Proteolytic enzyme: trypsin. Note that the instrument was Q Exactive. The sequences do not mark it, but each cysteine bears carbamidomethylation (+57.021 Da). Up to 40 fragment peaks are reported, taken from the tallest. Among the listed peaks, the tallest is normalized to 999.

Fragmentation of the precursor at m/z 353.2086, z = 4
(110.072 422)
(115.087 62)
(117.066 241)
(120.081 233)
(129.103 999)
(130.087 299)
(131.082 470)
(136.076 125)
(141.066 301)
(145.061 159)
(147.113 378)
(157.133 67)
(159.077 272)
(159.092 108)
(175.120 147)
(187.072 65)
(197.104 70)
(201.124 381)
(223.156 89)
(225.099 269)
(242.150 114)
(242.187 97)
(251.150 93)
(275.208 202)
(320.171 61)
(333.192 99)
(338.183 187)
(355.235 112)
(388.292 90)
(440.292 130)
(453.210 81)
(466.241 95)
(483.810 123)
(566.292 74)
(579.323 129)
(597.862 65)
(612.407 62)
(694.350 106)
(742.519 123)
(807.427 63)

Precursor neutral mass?
Computed: 1408.805 Da. Method: (m/z − 1.00728) × 4.

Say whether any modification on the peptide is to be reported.
No, none.

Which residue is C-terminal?
Lysine (K)

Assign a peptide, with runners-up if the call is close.
GSADLSHIQIIKK
Certainty: very high, 99%

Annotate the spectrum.
y1-H2O 129.10
imm H 110.07
y1 147.11
y1-NH3 130.09
a2 117.07
y2 275.21
internal LSH 338.18
b2 145.06
y7 2+ 440.29
y8 2+ 483.81
y6 742.52
internal IQI 355.24
internal SHIQ 466.24
y3 388.29
internal DLSH 453.21
y10 2+ 597.86
y5-NH3 612.41
internal LSH-H2O 320.17